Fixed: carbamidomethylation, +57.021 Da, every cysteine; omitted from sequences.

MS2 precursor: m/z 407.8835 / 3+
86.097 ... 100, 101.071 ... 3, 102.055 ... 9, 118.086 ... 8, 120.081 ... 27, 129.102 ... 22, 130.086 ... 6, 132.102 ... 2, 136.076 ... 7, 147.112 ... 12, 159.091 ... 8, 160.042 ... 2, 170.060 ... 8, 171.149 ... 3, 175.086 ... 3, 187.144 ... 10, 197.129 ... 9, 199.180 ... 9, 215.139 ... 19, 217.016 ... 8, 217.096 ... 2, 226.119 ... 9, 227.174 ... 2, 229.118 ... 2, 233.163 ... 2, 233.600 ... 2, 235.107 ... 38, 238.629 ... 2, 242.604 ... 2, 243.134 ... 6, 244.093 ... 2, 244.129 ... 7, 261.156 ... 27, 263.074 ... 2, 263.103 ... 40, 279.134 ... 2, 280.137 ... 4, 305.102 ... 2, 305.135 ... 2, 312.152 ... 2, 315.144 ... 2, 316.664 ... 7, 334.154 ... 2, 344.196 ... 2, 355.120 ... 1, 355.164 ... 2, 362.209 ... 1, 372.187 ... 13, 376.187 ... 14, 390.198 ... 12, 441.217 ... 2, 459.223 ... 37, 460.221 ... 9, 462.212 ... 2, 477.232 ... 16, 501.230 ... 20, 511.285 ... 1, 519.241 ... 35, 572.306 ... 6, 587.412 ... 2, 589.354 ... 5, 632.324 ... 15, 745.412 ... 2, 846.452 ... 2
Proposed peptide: DFITILEENK
Estimated confidence: 0.99
Elemental formula: C55H88N12O19
Theoretical neutral mass: 1220.6289 Da
Precursor error: -0.2 ppm
Bonds covered: 8 of 9
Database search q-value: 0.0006
From protein: Uncharacterized protein (PSYICH_LOCUS2493, A0A9P0CHA6)
Measured neutral mass: 1220.629 Da
Peaks accounted for: {"y1+": 147.11, "y2+": 261.16, "y3+": 390.20, "y4+": 519.24, "y5+": 632.32, "y5++": 316.66, "y6+": 745.41, "y7+": 846.45, "b2+": 263.10, "b3+": 376.19, "b4+": 477.23, "y1-H2O+": 129.10, "y1-NH3+": 130.09, "y2-NH3+": 244.13, "y3-H2O+": 372.19, "y4-H2O+": 501.23, "b4-H2O+": 459.22, "b5-H2O+": 572.31, "a2+": 235.11, "int IT-CO": 187.14, "int IT-H2O": 197.13, "int IL-CO": 199.18, "int IT": 215.14, "int IL": 227.17, "int LE": 243.13, "int EN": 244.09, "int FIT-H2O": 344.20, "int FIT": 362.21, "L/I immonium": 86.10, "E immonium": 102.06, "F immonium": 120.08}

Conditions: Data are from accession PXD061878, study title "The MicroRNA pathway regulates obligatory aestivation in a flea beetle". organism=Psylliodes chrysocephalus. Sample details: material: whole body, adult females (pool of 4). The protein sample was treated with trypsin for digestion. Run on Q Exactive, fragmented with HCD.